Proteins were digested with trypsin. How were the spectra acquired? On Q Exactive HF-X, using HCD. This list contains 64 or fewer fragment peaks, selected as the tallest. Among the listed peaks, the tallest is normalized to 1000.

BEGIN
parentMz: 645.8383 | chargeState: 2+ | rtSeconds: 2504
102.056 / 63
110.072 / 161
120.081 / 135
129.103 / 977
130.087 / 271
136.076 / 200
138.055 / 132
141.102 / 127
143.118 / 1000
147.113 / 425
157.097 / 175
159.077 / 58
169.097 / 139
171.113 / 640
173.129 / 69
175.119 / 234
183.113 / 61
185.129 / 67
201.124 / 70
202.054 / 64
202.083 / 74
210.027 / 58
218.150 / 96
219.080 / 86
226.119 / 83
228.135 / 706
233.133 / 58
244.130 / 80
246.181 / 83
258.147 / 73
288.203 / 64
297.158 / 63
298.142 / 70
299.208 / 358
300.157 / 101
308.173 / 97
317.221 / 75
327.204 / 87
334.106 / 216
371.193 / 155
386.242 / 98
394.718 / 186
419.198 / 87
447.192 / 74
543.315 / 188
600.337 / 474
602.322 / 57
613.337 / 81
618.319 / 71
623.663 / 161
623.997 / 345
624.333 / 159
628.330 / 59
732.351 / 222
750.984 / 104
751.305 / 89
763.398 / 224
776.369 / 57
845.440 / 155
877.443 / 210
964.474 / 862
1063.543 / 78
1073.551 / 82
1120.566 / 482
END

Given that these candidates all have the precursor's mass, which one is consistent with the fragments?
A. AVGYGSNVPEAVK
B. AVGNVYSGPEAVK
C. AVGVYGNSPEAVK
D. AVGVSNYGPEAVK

The answer is D. Counting the matched b and y ions gives 8 for A, 9 for B, 10 for C and 13 for D.

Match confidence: 0.99
Annotation: 102.056 is Imm-E | 129.103 is y1-H2O | 130.087 is y1-NH3 | 136.076 is Imm-Y | 143.118 is a2 | 147.113 is y1 | 157.097 is int. VG | 171.113 is b2 | 202.083 is int. SN | 226.119 is int. GVS-H2O | 228.135 is b3 | 244.130 is int. GVS | 246.181 is y2 | 298.142 is int. PEA | 299.208 is y3-H2O | 300.157 is int. EAV | 317.221 is y3 | 327.204 is b4 | 543.315 is y5 | 600.337 is y6 | 763.398 is y7 | 877.443 is y8 | 964.474 is y9 | 1063.543 is y10 | 1120.566 is y11